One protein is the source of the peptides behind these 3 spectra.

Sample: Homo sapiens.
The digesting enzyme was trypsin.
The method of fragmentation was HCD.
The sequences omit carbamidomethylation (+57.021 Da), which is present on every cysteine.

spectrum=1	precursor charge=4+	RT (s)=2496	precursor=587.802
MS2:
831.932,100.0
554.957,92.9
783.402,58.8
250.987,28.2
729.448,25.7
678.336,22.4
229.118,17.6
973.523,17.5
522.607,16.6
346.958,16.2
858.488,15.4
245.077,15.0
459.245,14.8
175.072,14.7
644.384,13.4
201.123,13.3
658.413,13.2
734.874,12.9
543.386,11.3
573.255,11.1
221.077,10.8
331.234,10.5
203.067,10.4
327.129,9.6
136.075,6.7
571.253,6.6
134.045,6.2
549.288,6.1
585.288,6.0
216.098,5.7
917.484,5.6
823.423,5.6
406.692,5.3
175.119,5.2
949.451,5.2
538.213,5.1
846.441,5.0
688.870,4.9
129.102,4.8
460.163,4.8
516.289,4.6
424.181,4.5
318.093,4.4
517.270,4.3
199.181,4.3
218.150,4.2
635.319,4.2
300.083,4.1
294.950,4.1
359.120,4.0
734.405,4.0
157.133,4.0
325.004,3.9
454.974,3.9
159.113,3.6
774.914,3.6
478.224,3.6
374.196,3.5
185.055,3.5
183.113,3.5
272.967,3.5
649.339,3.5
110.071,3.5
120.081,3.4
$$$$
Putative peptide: LDENTIPPLSVHDASDKNVQR [99%]
Peak labels: y15^2 831.932 | y15^3 554.957 | precursor^3 783.402 | y12^2 678.336 | b2 229.118 | y14^3 522.607 | int. DE 245.077 | y8^2 459.245 | int. SD-28 175.072 | y5 644.384 | a2 201.123 | y13^2 734.874 | b5 573.255 | int. SD 203.067 | y10^2 585.288 | int. NT 216.098 | y8 917.484 | y15-17^2 823.423 | y1 175.119 | y7 846.441 | y4 516.289 | int. DEN 359.120 | int. SD-18 185.055 | immonium H 110.071

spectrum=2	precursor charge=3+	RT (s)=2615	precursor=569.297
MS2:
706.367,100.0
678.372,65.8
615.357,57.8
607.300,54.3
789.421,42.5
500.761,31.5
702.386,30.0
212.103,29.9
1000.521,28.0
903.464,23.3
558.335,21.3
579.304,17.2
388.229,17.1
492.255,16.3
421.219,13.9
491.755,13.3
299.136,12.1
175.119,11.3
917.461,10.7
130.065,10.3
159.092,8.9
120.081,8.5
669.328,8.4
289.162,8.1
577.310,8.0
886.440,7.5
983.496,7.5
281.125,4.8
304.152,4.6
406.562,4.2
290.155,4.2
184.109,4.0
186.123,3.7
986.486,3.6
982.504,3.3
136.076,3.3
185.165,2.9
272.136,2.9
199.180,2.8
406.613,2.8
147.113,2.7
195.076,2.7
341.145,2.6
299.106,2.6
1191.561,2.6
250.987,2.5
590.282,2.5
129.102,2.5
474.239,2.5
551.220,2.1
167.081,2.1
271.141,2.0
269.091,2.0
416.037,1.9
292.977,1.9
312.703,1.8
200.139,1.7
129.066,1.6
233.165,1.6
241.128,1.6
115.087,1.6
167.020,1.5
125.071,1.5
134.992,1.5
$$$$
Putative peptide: RTYWVPNSSGGLVNR [99%]
Peak labels: b5 706.367 | a5 678.372 | y6 615.357 | b4 607.300 | y8 789.421 | y10^2 500.761 | y7 702.386 | int. PN 212.103 | y10 1000.521 | y9 903.464 | y5 558.335 | a4 579.304 | y3 388.229 | y10-18^2+i 492.255 | b3 421.219 | y10-18^2 491.755 | int. PNS 299.136 | y1 175.119 | b7 917.461 | immonium W 159.092 | y2 289.162 | y9-17 886.440 | y10-17 983.496 | int. PNS-18 281.125 | b4^2 304.152 | int. PN-28 184.109 | b8-18 986.486 | y10-18 982.504 | immonium Y 136.076 | y2-17 272.136 | b2-17 241.128

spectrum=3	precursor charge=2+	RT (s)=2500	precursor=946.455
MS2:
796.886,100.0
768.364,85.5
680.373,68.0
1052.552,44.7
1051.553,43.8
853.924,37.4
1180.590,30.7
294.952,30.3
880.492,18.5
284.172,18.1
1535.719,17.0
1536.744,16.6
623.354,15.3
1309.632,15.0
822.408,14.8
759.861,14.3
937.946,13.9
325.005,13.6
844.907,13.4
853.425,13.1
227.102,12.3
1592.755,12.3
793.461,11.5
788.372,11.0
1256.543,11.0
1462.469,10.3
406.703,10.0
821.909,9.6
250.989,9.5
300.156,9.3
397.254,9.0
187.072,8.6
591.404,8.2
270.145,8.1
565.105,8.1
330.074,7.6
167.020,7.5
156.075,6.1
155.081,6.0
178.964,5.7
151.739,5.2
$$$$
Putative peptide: DALGPEEEGNSLGPELHK [99%]
Peak labels: y15^2 796.886 | y14^2 768.364 | y6 680.373 | y10+i 1052.552 | y10 1051.553 | y11 1180.590 | y8 880.492 | y2 284.172 | y14 1535.719 | y5 623.354 | y12 1309.632 | y14-17^2 759.861 | precursor-17^2 937.946 | y16-17^2 844.907 | y16^2 853.425 | int. PE 227.102 | y15 1592.755 | y7 793.461 | y15-17^2 788.372 | b3 300.156 | y3 397.254 | b2 187.072 | int. GP 155.081

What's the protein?
ATP-binding cassette sub-family C member 11 (ABCC11, Q96J66).

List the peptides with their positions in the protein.
RTYWVPNSSGGLVNR (5-19), LDENTIPPLSVHDASDKNVQR (112-132), DALGPEEEGNSLGPELHK (512-529).

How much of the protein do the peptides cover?
In residues: 54 of 1382, or 4%.